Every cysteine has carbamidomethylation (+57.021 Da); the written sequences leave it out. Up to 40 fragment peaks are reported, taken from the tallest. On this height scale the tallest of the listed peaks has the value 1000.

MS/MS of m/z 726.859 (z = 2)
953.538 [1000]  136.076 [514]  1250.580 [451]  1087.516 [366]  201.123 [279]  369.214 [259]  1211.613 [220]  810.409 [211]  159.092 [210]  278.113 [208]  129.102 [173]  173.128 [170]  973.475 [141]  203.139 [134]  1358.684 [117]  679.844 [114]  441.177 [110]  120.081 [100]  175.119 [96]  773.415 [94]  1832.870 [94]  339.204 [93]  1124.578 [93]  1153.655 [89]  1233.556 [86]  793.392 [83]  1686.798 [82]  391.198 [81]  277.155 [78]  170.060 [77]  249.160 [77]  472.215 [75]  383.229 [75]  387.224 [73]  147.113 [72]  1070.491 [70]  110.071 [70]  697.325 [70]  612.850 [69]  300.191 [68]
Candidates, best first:
1. DKNNPQIYNYLA - firm, 98%
Formula: C65H97N17O21; Calculated mass: 1451.7045 Da; Share of listed intensity explained: 37%; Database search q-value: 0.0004; Precursor neutral mass: 1451.703 Da; Stretches of unproven order: D1-N4, P5-Q6, L11-A12
Marked peaks:
136.076: imm. Y
203.139: y2
339.204: int(PQI)
391.198: int(IYN)
441.177: int(YNY)
472.215: b4
697.325: b6
810.409: b7
973.475: b8
1070.491: b9-NH3
1087.516: b9
1233.556: b10-NH3
1250.580: b10

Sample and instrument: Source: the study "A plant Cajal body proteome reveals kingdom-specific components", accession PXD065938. Sample origin: Nicotiana benthamiana. The protease here was trypsin. The peak lists were processed by MaxQuant, which moves fragments of known charge to their 1+ m/z.